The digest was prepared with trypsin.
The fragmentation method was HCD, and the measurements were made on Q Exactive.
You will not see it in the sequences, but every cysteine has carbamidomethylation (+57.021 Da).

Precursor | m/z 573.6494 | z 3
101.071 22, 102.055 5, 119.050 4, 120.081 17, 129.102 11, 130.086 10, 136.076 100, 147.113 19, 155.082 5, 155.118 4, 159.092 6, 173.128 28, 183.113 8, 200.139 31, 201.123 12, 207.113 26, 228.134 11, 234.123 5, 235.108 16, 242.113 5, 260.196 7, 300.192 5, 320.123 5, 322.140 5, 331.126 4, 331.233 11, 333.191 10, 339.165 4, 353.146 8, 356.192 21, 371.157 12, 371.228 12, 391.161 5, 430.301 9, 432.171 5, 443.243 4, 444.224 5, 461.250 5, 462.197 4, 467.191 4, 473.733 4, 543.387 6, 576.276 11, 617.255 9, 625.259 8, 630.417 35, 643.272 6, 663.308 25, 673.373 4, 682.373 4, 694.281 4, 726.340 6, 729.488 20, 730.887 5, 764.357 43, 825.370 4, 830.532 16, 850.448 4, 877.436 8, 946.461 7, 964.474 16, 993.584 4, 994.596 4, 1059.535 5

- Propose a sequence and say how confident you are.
  NLQPGSEYTVSLVAIK 99%

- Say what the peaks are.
  - Q immonium, 101.071
- E immonium, 102.055
- y1-H2O, 129.102
- y1-NH3, 130.086
- Y immonium, 136.076
- y1, 147.113
- int PG, 155.082
- int TV-CO, 173.128
- int TV-H2O, 183.113
- a2, 200.139
- int TV, 201.123
- b2, 228.134
- int PGS, 242.113
- y2, 260.196
- int VSL, 300.192
- y3, 331.233
- b3-NH3, 339.165
- b3, 356.192
- int PGSE, 371.157
- int SLVA, 371.228
- y4, 430.301
- y5, 543.387
- y6, 630.417
- y13-H2O 2+, 673.373
- y13 2+, 682.373
- b7, 726.340
- y7, 729.488
- y8, 830.532
Looks chimeric with: YAASSYLSLTSDQWK [z=3] - b2 235.108, y2 333.191, y3 461.250, y4 576.276, b6 643.272, y5 663.308, y6 764.357, y7 877.436, y8 964.474